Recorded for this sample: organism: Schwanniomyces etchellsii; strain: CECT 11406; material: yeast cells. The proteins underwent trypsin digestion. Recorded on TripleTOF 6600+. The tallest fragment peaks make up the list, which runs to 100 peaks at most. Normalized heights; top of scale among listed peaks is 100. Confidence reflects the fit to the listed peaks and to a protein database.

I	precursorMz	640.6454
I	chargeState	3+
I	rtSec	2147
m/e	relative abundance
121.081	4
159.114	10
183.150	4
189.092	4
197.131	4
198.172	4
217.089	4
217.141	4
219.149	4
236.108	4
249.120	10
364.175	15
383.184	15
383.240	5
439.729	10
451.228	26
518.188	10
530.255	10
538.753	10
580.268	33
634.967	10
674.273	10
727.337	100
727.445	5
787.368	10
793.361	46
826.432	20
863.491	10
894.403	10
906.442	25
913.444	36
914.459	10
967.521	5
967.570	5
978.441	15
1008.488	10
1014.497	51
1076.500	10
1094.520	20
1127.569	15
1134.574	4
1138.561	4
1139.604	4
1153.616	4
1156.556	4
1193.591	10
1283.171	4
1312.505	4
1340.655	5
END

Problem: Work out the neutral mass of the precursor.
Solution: The expression (m/z − 1.00728) × 3 evaluates to 1918.914 Da.

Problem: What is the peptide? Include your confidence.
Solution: {"FKC[+57.0215]DEILTSVFEEFR": "99%"}

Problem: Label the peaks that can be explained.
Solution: 364.175 -> y5(2+); 451.228 -> y3; 538.753 -> b9-H2O(2+); 580.268 -> y4; 634.967 -> p-NH3(3+); 727.337 -> y5; 793.361 -> b6; 906.442 -> b7; 913.444 -> y7; 1014.497 -> y8; 1076.500 -> b9-H2O; 1094.520 -> b9; 1127.569 -> y9; 1193.591 -> b10; 1340.655 -> b11